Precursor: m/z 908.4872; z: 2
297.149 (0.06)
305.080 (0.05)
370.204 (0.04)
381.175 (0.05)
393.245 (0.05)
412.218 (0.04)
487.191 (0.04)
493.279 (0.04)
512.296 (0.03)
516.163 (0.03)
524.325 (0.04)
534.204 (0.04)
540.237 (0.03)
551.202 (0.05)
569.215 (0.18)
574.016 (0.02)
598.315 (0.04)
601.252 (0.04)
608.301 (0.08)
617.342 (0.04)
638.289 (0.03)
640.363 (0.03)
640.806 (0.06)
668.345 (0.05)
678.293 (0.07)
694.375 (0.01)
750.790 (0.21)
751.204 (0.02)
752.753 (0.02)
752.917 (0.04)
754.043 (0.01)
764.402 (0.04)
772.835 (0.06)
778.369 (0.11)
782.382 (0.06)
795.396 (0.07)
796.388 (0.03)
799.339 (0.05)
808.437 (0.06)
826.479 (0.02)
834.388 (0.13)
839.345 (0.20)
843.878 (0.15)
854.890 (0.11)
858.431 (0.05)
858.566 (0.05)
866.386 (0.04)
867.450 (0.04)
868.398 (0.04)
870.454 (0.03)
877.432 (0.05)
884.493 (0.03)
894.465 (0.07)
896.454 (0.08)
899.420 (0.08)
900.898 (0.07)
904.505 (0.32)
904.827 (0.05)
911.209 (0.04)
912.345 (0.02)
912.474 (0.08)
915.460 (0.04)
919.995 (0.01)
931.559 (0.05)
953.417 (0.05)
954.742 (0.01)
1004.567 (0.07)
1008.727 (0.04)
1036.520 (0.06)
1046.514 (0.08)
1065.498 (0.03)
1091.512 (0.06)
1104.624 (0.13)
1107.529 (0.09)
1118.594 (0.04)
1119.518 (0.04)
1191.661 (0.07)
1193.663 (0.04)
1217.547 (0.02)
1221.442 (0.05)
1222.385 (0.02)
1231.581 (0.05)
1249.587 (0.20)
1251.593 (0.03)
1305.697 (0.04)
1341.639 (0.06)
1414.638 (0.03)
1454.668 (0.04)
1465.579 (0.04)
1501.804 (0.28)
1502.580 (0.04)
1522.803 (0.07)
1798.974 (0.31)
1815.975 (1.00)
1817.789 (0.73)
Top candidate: ISNPVNSTVPITAEVFK
Assignment confidence: 0.99
Other possibilities: none
Modified residues: none; Calculated monoisotopic mass: 1814.9778 Da; Precursor error: -9.9 ppm; Intensity explained: 32%; Cleavages seen: 10 of 16; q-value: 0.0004; From protein: Malate dehydrogenase (PDIGIT_LOCUS4248, A0A9W4UA77); Organism: Periconia digitata; Precursor neutral mass: 1814.960 Da; Order not fixed by the main ion series: I1-S2, T8-V9, P10-I11, T12-E14, F16-K17
Annotation:
393.245  y3
694.375  y6
904.505  y8
1104.624  y10
1191.661  y11
1305.697  y12
1501.804  y14
808.437  y15²⁺
412.218  b4
912.474  b9
1522.803  b15
297.149  b3-H2O
493.279  b5-H2O
608.301  b6-NH3
795.396  b8-H2O
796.388  b8-NH3
894.465  b9-H2O
1815.975  prec

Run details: This sample is of Periconia digitata origin. The sample: strain: Y3 (CNCM I-4278); material: mycelium. Digestion enzyme: trypsin. Spectra were acquired on timsTOF Pro.